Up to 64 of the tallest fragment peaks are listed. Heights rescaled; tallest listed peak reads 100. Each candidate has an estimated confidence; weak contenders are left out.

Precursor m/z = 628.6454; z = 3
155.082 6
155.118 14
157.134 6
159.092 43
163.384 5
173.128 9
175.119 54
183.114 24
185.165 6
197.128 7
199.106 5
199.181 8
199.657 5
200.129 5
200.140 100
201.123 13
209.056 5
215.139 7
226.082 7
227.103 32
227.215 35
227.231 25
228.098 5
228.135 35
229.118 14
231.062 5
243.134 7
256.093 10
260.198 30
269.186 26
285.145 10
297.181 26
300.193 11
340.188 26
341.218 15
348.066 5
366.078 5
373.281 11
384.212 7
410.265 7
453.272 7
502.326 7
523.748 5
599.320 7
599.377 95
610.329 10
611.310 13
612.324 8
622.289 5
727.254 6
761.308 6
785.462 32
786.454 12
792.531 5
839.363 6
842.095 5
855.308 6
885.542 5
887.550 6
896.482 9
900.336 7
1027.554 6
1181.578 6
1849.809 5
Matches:
  NLIDDDGNNQWPEILK [99%]
Modified residues: none
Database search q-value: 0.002
Organism: Danio rerio
Stretches of unproven order: N1-L2, D4-N8, N9-Q10, L15-K16
What each peak is: 159.092 -> immonium W, 199.106 -> int(PE-CO), 200.140 -> a2, 201.123 -> int(ID-CO), 215.139 -> int(EI-CO), 227.103 -> int(PE), 228.135 -> b2, 229.118 -> int(ID), 231.062 -> int(DD), 243.134 -> int(EI), 260.198 -> y2, 300.193 -> y5^2, 340.188 -> int(PEI), 341.218 -> b3, 373.281 -> y3, 453.272 -> int(PEIL), 502.326 -> y4, 599.377 -> y5, 785.462 -> y6, 839.363 -> b8-H2O, 896.482 -> y7-NH3, 1027.554 -> y8, 1181.578 -> y10-NH3

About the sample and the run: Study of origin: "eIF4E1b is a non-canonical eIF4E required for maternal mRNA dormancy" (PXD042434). In terms of species, the sample is from Danio rerio. Proteolytic enzyme: trypsin. Fragmentation method: HCD.